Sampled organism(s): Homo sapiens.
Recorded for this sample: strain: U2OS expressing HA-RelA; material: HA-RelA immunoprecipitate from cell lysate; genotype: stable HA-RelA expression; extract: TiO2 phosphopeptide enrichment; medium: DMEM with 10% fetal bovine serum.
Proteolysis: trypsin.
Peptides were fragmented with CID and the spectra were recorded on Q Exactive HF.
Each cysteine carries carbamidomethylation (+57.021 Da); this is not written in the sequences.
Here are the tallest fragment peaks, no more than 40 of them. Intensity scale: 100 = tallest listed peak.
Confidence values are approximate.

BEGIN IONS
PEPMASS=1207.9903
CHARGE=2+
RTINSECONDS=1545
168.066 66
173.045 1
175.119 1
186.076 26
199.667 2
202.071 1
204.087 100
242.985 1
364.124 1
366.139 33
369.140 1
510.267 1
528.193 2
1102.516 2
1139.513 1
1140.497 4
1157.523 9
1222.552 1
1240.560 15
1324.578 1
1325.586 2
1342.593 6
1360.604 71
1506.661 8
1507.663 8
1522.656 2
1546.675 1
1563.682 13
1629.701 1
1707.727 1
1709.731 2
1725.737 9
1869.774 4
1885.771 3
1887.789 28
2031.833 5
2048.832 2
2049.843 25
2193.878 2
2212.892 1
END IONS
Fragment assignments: [(175.119, "y1 +R"), (510.267, "y4 +STF"), (369.140, "b3-H2O"), (168.066, "HexNAc-2H2O oxonium"), (186.076, "HexNAc-H2O oxonium"), (204.087, "HexNAc oxonium"), (366.139, "HexHexNAc oxonium"), (528.193, "Hex2HexNAc oxonium"), (1157.523, "Y0"), (1360.604, "Y1"), (1563.682, "Y2"), (1725.737, "Y3"), (1887.789, "Y4"), (2049.843, "Y5")]
Interpretation: EEQFNSTFR plus an N-glycan near 1257 Da; its composition is open (fairly confident)
Precursor neutral mass: 2413.966 Da